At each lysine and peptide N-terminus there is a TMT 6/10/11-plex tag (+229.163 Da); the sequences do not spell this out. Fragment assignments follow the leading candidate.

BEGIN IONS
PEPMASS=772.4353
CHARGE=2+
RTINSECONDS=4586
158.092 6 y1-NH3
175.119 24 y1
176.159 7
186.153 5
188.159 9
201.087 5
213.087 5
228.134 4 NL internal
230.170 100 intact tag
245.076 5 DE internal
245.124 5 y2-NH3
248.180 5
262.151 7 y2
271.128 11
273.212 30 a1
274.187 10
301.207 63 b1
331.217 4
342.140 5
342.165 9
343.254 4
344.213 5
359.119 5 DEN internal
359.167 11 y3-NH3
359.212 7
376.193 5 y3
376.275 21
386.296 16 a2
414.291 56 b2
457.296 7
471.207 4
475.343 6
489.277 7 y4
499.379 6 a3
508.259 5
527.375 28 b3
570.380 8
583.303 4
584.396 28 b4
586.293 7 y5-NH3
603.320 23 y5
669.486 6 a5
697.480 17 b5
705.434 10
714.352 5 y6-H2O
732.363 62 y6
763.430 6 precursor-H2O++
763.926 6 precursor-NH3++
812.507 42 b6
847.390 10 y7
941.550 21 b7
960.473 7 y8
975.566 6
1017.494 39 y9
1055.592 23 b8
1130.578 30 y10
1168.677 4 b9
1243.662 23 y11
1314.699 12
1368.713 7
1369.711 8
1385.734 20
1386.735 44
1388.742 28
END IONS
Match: ALLGLDENLNSR [confident, 99%]
Chemical formula: C63[13C]4H115N18[15N]O22; Error: -0.5 ppm; Matched intensity: 72%; Protein: Combover, isoform A (cmb, Q9VU76); Position in protein: 255-266; Neutral mass: 1542.856 Da; Order not fixed by the main ion series: none

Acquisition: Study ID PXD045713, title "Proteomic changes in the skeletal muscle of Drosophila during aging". The sample was obtained from Drosophila melanogaster. The study asks how the skeletal muscle proteome of Drosophila changes with age, as part of work on the ubiquitin-conjugating enzyme UBE2D/eff in proteostasis. Thoraces from young (1-week) and old (8-week) male w1118 flies (5 biological replicates each) were TMT-labelled, pooled and fractionated, so every run holds all samples. Recorded for this sample: run type: fraction series; strain: w1118; material: thorax (skeletal muscle), male; mixed conditions: age 1 week and 8 weeks; fraction: 1. Digestion was done with trypsin. For these measurements the instrument was Orbitrap Fusion and fragmentation was done by HCD.